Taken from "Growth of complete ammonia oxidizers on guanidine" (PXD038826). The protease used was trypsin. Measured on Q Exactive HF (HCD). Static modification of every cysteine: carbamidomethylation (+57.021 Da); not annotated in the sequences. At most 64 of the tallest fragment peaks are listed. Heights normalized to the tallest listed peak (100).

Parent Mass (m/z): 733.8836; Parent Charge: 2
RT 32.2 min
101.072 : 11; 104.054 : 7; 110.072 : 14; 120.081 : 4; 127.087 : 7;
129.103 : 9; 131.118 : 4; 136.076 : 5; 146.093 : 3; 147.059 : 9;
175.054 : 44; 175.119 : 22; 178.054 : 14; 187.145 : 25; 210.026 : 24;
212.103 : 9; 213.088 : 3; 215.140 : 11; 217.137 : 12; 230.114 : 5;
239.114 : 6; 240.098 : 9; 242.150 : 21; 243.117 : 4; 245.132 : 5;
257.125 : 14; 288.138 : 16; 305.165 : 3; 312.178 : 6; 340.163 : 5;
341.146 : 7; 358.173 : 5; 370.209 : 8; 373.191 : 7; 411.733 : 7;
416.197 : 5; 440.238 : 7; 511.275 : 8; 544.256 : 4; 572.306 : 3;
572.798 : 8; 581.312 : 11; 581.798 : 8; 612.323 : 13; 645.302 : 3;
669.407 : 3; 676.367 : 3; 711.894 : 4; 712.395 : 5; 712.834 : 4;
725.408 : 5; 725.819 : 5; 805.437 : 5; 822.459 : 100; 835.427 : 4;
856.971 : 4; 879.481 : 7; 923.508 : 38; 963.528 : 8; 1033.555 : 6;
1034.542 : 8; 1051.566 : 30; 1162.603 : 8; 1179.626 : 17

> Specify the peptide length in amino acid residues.
12 residues.

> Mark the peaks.
101.072  imm(Q)
104.054  imm(M)
110.072  imm(H)
147.059  a1
175.054  b1
175.119  y1
187.145  int LT-CO
212.103  int QT-H2O
215.140  int LT
230.114  int QT
242.150  int IQ
257.125  int QQ
288.138  b2
312.178  y2
340.163  int QQT-H2O
358.173  int QQT
370.209  int IQQ
411.733  y7++
416.197  b3
440.238  y3
511.275  y4
544.256  b4
581.312  y10-H2O++
581.798  y10-NH3++
612.323  y5
645.302  b5
725.408  y6
805.437  y7-NH3
822.459  y7
923.508  y8
1033.555  y9-H2O
1034.542  y9-NH3
1051.566  y9
1162.603  y10-NH3
1179.626  y10

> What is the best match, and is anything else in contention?
(+43.01)-MIQQTPLTAQHR
Probability: 0.90

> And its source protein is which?
Aminomethyltransferase (gcvT, A0A0S4KR72), residues 1 to 12.